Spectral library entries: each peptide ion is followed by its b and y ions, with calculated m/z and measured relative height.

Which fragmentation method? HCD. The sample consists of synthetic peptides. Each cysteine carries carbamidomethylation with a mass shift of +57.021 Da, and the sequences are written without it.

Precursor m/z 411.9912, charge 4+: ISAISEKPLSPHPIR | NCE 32
175.12 24 y1
193.13 5 y3^2
201.12 17 b2
261.66 10 y4^2
272.16 9 b3
288.20 4 y2
306.18 3 y8^3
310.19 11 y5^2
348.88 3 y9^3
353.70 3 y6^2
385.26 79 y3
420.90 6 b12^3
420.91 6 y11^3
458.60 11 y12^3
458.77 28 y8^2
482.28 6 y13^3
511.29 10 y14^3
522.31 13 y4
522.82 23 y9^2
587.34 5 y10^2
619.37 37 y5
630.85 25 b12^2
630.86 25 y11^2
687.40 12 y12^2
706.40 28 y6
819.48 13 y7
826.47 2 b8
916.54 100 y8
1044.63 2 y9

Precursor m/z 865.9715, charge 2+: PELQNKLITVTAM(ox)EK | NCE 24
227.10 8 b2
276.16 6 y2
340.19 7 b3
423.19 19 y3
468.25 19 b4
494.23 10 y4
582.29 7 b5
595.28 45 y5
694.34 19 y6
696.38 19 y12^2
710.38 40 b6
752.92 100 y13^2
792.92 10 b14^2
795.39 60 y7
817.45 8 y14^2
823.47 30 b7
908.48 45 y8
936.55 57 b8
1021.56 52 y9
1136.67 32 b10
1149.65 10 y10
1237.72 9 b11
1263.70 22 y11

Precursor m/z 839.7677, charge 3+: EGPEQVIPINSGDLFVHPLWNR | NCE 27
175.12 2 y1
284.12 3 b3
289.16 2 y2
411.72 2 y6^2
475.24 2 y3
541.23 4 b5
640.29 6 b6
685.38 17 y5
777.89 5 y13^2
822.44 13 y6
834.44 3 y14^2
882.96 100 y15^2
921.51 5 y7
939.50 37 y16^2
989.04 12 y17^2
1053.07 4 y18^2
1068.57 5 y8
1117.59 3 y19^2
1181.66 4 y9
1440.74 2 y12

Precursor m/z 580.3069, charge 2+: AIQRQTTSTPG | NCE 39
173.09 100 y2
185.13 4 b2
274.14 4 y3
313.19 2 b3
349.70 1 b6^2
469.29 5 b4
563.27 1 y6
597.35 2 b5
698.39 3 b6
799.44 3 b7
847.43 1 y8
886.47 4 b8
975.49 1 y9
987.52 7 b9

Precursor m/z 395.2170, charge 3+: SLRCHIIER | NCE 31
175.12 56 y1
201.12 3 b2
209.13 1 y3^2
265.67 1 y4^2
304.16 22 y2
327.66 25 b5^2
334.20 3 y5^2
357.22 9 b3
384.20 6 b6^2
414.21 2 y6^2
417.25 100 y3
440.74 1 b7^2
492.26 12 y7^2
505.27 1 b8^2
517.26 10 b4
530.33 43 y4
548.81 7 y8^2
654.31 61 b5
667.39 4 y5
767.40 2 b6
827.42 2 y6

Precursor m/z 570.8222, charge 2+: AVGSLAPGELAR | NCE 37
171.11 41 b2
175.12 19 y1
228.13 12 b3
246.16 3 y2
315.17 8 b4
321.68 17 y6^2
357.20 2 y7^2
359.24 13 y3
428.25 2 b5
488.28 2 y4
499.29 1 b6
545.30 7 y5
596.34 1 b7
642.36 100 y6
653.36 1 b8
713.39 43 y7
826.48 16 y8
913.51 6 y9
970.53 44 y10
1069.60 1 y11

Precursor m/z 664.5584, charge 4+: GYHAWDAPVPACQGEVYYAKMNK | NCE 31
147.11 8 y1
261.16 11 y2
358.15 5 b3
392.20 8 y3
401.17 8 b7^2
429.19 10 b4
449.70 60 b8^2
499.23 7 b9^2
520.29 10 y4
553.59 47 y14^3
573.29 4 y9^2
591.33 12 y5
615.27 10 b5
665.83 5 y11^2
730.29 7 b6
745.84 13 y12^2
754.39 14 y6
781.36 13 y13^2
801.33 58 b7
829.89 100 y14^2
879.42 5 y15^2
917.45 15 y7
997.45 14 b9
1016.52 4 y8
1202.59 8 y10

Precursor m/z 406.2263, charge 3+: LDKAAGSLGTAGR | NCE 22
175.12 1 y1
202.62 4 y4^2
229.12 3 b2
231.13 4 y5^2
232.14 9 y2
278.66 11 b6^2
287.67 4 y6^2
303.18 25 y3
322.17 6 b7^2
404.23 21 y4
407.23 4 b9^2
461.25 100 y5
494.78 7 y11^2
499.29 2 b5
552.29 16 y12^2
556.31 7 b6
574.33 4 y6
643.34 42 b7
756.43 5 b8
813.45 3 b9

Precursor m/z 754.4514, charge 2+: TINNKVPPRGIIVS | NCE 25
215.14 4 b2
329.18 6 b3
443.22 5 b4
571.32 11 b5
647.39 16 y12^2
652.40 26 b12^2
670.39 63 b6
701.93 29 b13^2
838.51 100 y8
937.58 26 y9
1065.68 5 y10

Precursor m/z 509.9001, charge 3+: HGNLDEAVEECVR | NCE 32
175.12 13 y1
195.09 3 b2
211.61 1 b4^2
217.61 1 y3^2
269.12 5 b5^2
274.19 6 y2
282.13 1 y4^2
309.13 7 b3
333.65 4 b6^2
346.66 1 y5^2
369.16 3 b7^2
396.19 3 y6^2
418.70 1 b8^2
422.21 14 b4
434.22 17 y3
537.24 25 b5
563.26 40 y4
666.28 47 b6
692.30 100 y5
737.32 53 b7
791.37 29 y6
836.39 8 b8
862.41 7 y7
965.43 1 b9
991.45 2 y8
1094.47 1 b10

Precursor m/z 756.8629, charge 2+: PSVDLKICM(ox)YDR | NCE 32
175.12 43 y1
185.09 45 b2
284.16 15 b3
290.15 4 y2
399.19 100 b4
453.21 8 y3
501.23 11 y7^2
512.27 26 b5
557.77 20 y8^2
600.24 7 y4
615.29 12 y9^2
640.37 18 b6
664.82 15 y10^2
669.81 2 b11^2
708.34 30 y11^2
753.45 15 b7
760.28 39 y5
873.36 54 y6
913.48 2 b8
1001.45 41 y7
1114.54 22 y8
1223.58 2 b10
1229.57 22 y9
1328.63 4 y10
1338.61 5 b11
1415.67 7 y11

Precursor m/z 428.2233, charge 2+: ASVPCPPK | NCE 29
147.11 6 y1
159.08 11 b2
244.17 7 y2
258.14 1 b3
299.65 32 y5^2
341.22 100 y3
349.19 5 y6^2
501.25 8 y4
598.30 75 y5
697.37 8 y6
784.40 3 y7